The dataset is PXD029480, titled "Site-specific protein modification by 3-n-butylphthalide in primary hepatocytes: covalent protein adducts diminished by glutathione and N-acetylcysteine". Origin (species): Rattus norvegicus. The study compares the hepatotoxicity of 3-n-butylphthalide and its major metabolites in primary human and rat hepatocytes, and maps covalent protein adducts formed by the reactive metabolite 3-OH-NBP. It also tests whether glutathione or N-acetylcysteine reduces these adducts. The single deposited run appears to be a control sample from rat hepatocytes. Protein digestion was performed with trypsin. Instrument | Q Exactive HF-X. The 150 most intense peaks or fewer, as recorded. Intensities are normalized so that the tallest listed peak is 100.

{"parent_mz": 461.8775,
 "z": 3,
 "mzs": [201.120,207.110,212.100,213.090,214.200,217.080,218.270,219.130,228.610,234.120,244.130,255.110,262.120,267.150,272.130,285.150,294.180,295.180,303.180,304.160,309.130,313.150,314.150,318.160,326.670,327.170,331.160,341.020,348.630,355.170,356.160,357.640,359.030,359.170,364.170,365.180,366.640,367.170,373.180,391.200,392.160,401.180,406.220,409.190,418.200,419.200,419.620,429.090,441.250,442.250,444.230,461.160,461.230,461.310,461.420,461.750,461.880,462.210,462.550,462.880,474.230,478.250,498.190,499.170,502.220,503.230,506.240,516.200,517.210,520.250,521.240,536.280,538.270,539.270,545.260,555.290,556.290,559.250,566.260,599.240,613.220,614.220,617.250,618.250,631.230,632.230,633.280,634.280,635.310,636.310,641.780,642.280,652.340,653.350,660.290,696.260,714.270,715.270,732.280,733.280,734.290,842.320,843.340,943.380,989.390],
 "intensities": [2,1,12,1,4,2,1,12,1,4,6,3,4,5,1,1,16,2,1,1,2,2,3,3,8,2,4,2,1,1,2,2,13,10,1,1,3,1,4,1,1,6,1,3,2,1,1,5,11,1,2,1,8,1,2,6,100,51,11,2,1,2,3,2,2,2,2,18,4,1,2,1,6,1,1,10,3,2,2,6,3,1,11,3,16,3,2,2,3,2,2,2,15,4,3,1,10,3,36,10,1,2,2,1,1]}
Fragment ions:
294.18,y2
441.25,y3
555.29,y4
652.34,y5
326.67,y5^2
641.78,y10^2
217.08,b2
373.18,b3
502.22,b4
617.25,b5
309.13,b5^2
732.28,b6
366.64,b6^2
943.38,b8
538.27,y4-NH3
635.31,y5-NH3
318.16,y5-NH3^2
633.28,y10-NH3^2
355.17,b3-H2O
356.16,b3-NH3
599.24,b5-H2O
714.27,b6-H2O
357.64,b6-H2O^2
474.23,a4
212.10,int(PN)
359.17,int(PNF)
506.24,int(PNFF)
516.20,int(DRED)
295.18,y2 13C
327.17,y5^2 13C
442.25,y3 13C
539.27,y4-NH3 13C
556.29,y4 13C
618.25,b5 13C
636.31,y5-NH3 13C
642.28,y10^2 13C
715.27,b6-H2O 13C
733.28,b6 13C
734.29,b6 13C2
Hits:
1. TDREDDPNFFK [0.99]
Modifications: none; Chemical formula: C60H86N16O22; Calculated monoisotopic mass: 1382.6103 Da; Matched intensity: 40%; Bonds covered: 9 of 10; Protein: Glutamate dehydrogenase 1, mitochondrial (Glud1, P10860); Position in protein: 58-68; Peptide ends: one end was not made by the enzyme; Order not fixed by the main ion series: F10-K11